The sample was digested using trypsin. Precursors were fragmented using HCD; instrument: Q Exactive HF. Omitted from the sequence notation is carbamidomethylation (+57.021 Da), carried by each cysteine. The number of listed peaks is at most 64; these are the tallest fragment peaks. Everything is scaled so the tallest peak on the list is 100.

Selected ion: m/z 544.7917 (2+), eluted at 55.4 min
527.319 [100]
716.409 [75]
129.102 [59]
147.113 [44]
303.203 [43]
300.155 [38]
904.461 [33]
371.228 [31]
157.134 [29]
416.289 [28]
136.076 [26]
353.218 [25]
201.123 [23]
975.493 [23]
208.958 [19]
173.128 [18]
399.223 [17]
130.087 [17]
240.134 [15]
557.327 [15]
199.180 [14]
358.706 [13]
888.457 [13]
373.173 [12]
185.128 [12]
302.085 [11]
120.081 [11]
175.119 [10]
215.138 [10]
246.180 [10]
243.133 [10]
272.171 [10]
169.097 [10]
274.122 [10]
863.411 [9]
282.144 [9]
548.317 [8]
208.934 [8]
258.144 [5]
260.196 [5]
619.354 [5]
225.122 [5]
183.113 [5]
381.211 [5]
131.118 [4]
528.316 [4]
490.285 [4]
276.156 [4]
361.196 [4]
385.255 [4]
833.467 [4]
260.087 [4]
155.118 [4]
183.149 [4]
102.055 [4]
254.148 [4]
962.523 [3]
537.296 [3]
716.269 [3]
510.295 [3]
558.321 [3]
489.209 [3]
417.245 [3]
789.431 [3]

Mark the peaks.
y6 at 716.409, imm. Y at 136.076, b2 at 201.123, y9 at 975.493, a2 at 173.128, b3-H2O at 240.134, y6(2+) at 358.706, y8 at 888.457, b4 at 373.173, y1 at 175.119, y2 at 272.171, y4 at 548.317, b3 at 258.144, y5 at 619.354, b2-H2O at 183.113, y3 at 385.255, internal SGD at 260.087

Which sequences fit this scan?
LSGDPAYIPR
Chance of being right: 0.99
Alternatives: -

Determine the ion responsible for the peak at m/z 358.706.
m/z 358.706 is labelled y6(2+), which refers to the last 6 residues (PAYIPR), charge 2+.

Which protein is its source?
UPF0297 protein BSQ50_03015 (BSQ50_03015, A0A3S6QUH4, Liquorilactobacillus nagelii), residues 47 to 56; number of other genes with the same peptide: 1.

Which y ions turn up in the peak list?
y1, y2, y3, y4, y5, y6, y8 and y9.